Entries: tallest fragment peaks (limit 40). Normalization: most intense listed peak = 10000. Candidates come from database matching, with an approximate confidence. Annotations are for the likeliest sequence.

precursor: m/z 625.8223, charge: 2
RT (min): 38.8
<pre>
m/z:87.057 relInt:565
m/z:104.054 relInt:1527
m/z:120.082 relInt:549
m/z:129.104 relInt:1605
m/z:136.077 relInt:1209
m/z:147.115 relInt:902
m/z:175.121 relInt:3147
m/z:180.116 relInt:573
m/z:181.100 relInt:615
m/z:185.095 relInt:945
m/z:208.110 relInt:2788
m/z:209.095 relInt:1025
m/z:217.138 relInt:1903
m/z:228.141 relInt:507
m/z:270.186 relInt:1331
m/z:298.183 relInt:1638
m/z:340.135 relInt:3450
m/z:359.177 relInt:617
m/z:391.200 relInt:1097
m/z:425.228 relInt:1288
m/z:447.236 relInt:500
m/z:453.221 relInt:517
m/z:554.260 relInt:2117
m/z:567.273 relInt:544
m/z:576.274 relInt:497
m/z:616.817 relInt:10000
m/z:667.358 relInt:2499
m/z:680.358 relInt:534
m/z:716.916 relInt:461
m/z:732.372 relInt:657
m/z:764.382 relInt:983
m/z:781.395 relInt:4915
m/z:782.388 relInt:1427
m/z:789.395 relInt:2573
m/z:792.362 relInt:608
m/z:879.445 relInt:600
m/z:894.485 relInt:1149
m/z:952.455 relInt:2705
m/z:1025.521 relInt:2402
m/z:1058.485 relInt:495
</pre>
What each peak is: {"87.057": "imm. N", "104.054": "imm. M", "136.077": "imm. Y", "175.121": "y1", "208.110": "b2-H2O", "209.095": "b2-NH3", "340.135": "b3-NH3", "391.200": "y3", "453.221": "b4-NH3", "554.260": "y4", "567.273": "b5-NH3", "616.817": "precursor-H2O++", "680.358": "b6-NH3", "781.395": "y6", "894.485": "y7", "1025.521": "y8"}
Candidate: QPMINLYTDR (confident)
Mods: none
Molecular formula: C54H87N15O17S
Calculated monoisotopic mass: 1249.6125 Da
Error: +14.0 ppm
Bond coverage: 6 of 9
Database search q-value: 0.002
Taxon: Homo sapiens
Neutral mass: 1249.630 Da
Cleavage: one end was not made by the enzyme
Residues whose order the peaks leave open: Q1-P2, N5-L6, T8-D9

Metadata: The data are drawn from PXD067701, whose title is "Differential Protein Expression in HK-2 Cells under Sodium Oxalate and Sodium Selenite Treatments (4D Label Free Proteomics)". The sample material stems from Homo sapiens. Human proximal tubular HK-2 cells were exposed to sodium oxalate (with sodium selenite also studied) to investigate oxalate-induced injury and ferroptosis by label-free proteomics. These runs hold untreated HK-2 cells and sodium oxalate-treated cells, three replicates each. Digest: trypsin. Recorded with HCD fragmentation (instrument: Q Exactive).